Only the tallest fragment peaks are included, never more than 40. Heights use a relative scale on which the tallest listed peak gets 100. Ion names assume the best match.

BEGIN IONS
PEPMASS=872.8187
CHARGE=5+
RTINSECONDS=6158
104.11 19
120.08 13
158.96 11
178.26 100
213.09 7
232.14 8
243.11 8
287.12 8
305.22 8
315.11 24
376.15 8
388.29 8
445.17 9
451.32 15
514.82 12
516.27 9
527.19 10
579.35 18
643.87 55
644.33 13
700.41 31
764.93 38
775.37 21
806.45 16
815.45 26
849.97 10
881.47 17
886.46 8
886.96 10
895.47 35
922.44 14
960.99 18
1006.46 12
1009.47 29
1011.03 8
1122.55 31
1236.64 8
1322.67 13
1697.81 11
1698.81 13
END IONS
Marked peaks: 232.14 is y2 | 516.27 is y4 | 644.33 is y6 | 775.37 is y7 | 922.44 is y8 | 1009.47 is y9 | 1122.55 is y10 | 1322.67 is y12 | 1697.81 is y15 | 1006.46 is y18^2 | 514.82 is b4^2 | 579.35 is b5^2 | 643.87 is b6^2 | 700.41 is b7^2 | 764.93 is b8^2 | 815.45 is b9^2 | 895.47 is b10^2 | 960.99 is b11^2 | 806.45 is b9-H2O^2 | 886.46 is b10-H2O^2 | 886.96 is b10-NH3^2 | 213.09 is internal PD | 243.11 is internal NQ | 315.11 is internal PGC(cam) | 376.15 is internal PDY | 527.19 is internal PGC(cam)PD | 120.08 is Imm-F | 305.22 is tag ion | 1698.81 is y15 13C
Sequence: (tmtpro)-GFSK(tmtpro)EELETC(cam)MVNQSPGC(cam)PDYSILSFMGAFHGR
ID confidence: 90%
PTMs: a TMTpro tag on the N-terminus, a TMTpro tag on K4, carbamidomethylation on C10 and carbamidomethylation on C18
Formula: C178[13C]14H293N45[15N]4O58S4
Calculated monoisotopic mass: 4359.0718 Da
Mass error: -3.4 ppm
Protein: 4-aminobutyrate aminotransferase, mitochondrial (Abat, P61922)
Location: 188-220
Taxon: Mus musculus
Measured neutral mass: 4359.057 Da
Residues whose order the peaks leave open: G1-K4, V12-S15, P16-C18, P19-Y21, S22-I23, G28-A29, F30-H31, G32-R33

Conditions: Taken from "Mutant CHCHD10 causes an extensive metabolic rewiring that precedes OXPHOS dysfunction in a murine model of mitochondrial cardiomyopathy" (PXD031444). Derived from Mus musculus. enzyme=trypsin. Instrument: Orbitrap Fusion Lumos; fragmentation: HCD.